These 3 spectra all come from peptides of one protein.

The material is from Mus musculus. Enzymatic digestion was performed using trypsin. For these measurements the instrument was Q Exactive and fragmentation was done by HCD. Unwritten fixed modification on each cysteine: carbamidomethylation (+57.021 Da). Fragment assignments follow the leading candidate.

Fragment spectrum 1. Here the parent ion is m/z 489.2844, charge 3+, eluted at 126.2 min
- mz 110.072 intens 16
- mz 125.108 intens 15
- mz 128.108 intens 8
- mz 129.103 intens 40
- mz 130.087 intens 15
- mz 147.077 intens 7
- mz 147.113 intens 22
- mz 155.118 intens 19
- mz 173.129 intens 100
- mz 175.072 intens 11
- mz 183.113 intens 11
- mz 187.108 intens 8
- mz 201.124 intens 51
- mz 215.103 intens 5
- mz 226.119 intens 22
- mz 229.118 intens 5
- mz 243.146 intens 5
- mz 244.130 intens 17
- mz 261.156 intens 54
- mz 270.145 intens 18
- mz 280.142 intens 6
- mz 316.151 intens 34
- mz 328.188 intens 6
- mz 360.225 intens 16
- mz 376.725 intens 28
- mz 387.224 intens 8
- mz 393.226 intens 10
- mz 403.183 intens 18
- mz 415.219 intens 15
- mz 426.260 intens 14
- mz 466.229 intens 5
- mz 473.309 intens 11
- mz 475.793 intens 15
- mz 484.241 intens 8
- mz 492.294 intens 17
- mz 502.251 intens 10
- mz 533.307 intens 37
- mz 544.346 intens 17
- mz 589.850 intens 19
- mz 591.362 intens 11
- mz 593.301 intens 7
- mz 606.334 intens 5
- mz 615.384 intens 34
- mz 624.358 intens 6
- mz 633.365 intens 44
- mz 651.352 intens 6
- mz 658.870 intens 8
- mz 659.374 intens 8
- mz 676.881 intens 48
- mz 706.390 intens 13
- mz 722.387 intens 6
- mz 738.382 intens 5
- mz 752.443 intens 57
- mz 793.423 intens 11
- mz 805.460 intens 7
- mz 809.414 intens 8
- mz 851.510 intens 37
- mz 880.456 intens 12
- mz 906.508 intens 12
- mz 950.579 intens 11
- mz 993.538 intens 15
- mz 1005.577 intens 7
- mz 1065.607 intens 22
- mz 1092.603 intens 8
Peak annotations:
  110.072 imm. H
  129.103 y1-H2O
  130.087 y1-NH3
  147.077 int SS-CO
  147.113 y1
  173.129 a2
  175.072 int SS
  183.113 b2-H2O
  187.108 int DV-CO
  201.124 b2
  215.103 int DV
  229.118 int LD
  243.146 y2-H2O
  244.130 y2-NH3
  261.156 y2
  270.145 b3-H2O
  280.142 int HAA
  316.151 int SLD
  328.188 int LDV
  360.225 y3
  376.725 y7++
  393.226 int HAAL
  403.183 int SSLD
  415.219 int SLDV
  426.260 y8++
  473.309 y4
  475.793 y9++
  533.307 y10++
  544.346 y5
  589.850 y11++
  615.384 y6
  624.358 y12-H2O++
  633.365 y12++
  676.881 y13++
  752.443 y7
  851.510 y8
  950.579 y9
  993.538 b10
  1065.607 y10
Putative peptide: LSSLDVVHAALVNK, 0.99

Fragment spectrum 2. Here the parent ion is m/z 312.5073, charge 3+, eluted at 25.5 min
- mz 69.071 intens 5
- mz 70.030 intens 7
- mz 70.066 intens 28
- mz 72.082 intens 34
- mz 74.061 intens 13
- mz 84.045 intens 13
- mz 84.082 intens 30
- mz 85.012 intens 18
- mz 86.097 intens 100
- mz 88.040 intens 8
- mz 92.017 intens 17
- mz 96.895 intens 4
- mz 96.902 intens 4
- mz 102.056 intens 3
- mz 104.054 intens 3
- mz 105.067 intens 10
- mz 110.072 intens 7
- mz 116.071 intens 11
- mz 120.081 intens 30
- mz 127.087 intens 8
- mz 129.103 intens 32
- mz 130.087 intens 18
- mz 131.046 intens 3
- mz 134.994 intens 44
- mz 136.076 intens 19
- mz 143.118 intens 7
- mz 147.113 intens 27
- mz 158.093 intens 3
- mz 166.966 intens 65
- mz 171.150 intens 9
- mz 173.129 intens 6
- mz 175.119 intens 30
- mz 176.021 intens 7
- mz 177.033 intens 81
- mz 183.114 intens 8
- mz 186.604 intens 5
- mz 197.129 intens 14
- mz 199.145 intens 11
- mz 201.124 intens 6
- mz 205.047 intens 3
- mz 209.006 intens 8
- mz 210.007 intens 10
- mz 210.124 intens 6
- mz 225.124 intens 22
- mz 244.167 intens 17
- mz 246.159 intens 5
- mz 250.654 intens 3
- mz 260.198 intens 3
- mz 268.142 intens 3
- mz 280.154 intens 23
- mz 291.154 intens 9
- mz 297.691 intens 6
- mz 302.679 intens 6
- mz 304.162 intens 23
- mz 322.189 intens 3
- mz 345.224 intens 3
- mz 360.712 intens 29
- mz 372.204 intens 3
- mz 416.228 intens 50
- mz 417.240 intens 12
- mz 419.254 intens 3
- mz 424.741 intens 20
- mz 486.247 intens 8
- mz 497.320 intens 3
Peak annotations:
  84.045 imm. E-H2O
  86.097 imm. L/I
  102.056 imm. E
  120.081 imm. F
  158.093 y1-NH3
  175.119 y1
  186.604 b3++
  304.162 y2
  360.712 y5++
  372.204 b3
  416.228 y6-NH3++
  424.741 y6++
Putative peptide: SQRFIER, 0.99

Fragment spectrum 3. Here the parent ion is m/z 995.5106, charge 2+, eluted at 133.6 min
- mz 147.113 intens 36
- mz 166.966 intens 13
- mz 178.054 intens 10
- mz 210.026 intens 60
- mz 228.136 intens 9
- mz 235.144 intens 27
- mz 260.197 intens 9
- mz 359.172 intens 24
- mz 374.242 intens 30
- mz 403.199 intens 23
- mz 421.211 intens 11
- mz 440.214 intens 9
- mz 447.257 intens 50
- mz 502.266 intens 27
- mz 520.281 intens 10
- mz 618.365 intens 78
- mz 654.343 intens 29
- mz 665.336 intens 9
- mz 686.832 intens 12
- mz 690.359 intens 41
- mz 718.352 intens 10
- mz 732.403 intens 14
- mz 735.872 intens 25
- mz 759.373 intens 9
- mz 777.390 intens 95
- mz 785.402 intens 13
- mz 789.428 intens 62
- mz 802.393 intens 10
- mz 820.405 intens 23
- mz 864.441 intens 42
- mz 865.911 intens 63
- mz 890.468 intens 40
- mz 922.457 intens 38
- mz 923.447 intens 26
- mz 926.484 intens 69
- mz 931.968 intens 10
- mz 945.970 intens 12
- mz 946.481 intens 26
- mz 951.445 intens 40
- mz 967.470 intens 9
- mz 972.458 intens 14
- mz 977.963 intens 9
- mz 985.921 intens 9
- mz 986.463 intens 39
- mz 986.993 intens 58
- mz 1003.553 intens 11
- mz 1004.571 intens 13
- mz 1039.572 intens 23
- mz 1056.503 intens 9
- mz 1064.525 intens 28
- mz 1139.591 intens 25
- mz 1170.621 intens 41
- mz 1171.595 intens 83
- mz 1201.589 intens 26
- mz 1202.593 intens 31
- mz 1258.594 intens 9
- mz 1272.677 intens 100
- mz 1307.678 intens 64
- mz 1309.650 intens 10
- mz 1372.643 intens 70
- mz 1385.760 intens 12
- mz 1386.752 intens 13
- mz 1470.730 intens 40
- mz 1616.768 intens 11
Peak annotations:
  147.113 y1
  228.136 int NL
  235.144 a2
  260.197 y2
  359.172 int NPF
  374.242 y3
  403.199 b4-H2O
  421.211 b4
  502.266 b5-H2O
  520.281 b5
  618.365 y5
  654.343 y11++
  665.336 b6-H2O
  686.832 b12++
  732.403 y6
  735.872 y12++
  785.402 y13++
  789.428 y7
  802.393 b7-H2O
  820.405 b7
  864.441 y15++
  865.911 b15++
  922.457 b16++
  923.447 a8
  926.484 y8
  945.970 y16++
  951.445 b8
  986.993 precursor-NH3++
  1039.572 y9
  1064.525 b9
  1170.621 y10
  1201.589 b10
  1202.593 b10 isotope
  1258.594 b11
  1307.678 y11
  1372.643 b12
  1470.730 y12
  1616.768 b14
Putative peptide: VYGTVYHMIHGNPFNLK, 0.90

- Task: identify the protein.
  Glycine N-acyltransferase (Glyat, Q91XE0).

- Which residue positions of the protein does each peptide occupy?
  VYGTVYHMIHGNPFNLK (28-44), LSSLDVVHAALVNK (170-183), SQRFIER (193-199).

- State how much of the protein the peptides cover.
  Of the 296 residues in the protein, the peptides cover 38, or 13%.